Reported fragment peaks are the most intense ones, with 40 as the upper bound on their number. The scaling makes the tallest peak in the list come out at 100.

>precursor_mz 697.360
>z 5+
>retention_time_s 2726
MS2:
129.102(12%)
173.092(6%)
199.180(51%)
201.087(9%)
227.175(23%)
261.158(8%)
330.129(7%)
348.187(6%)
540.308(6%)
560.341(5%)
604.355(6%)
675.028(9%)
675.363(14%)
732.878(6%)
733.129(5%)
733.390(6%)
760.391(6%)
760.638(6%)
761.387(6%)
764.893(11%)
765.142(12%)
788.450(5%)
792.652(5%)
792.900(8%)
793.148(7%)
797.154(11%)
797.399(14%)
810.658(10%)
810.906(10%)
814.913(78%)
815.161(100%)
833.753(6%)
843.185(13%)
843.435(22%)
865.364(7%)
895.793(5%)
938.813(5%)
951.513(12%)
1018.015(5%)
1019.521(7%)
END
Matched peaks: 129.10 = y1-H2O+, 173.09 = internal-AE-CO, 199.18 = a2+, 201.09 = internal-AE, 227.18 = b2+, 261.16 = y2+, 330.13 = internal-AEE, 348.19 = y3+, 540.31 = y9++, 560.34 = y5+, 604.36 = y10++, 675.03 = y17+++, 675.36 = y6+, 761.39 = y20+++, 788.45 = y7+, 814.91 = b15-NH3++, 895.79 = y23+++, 938.81 = y24+++, 951.51 = y8+, 1019.52 = y26+++
Candidate: LLAEEIEKFQGSDGKKEDEEKKYLDVISNK
How sure: 0.90
Close rivals: none
Formula: C153H248N38O54; Source protein: KH domain-containing, RNA-binding, signal transduction-associated protein 2 (KHDRBS2, Q5VWX1); Residues: 27-56; Measured neutral mass: 3481.764 Da

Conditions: Species of origin: Homo sapiens. Enzyme used for proteolysis: trypsin. Fragment ions were generated by HCD.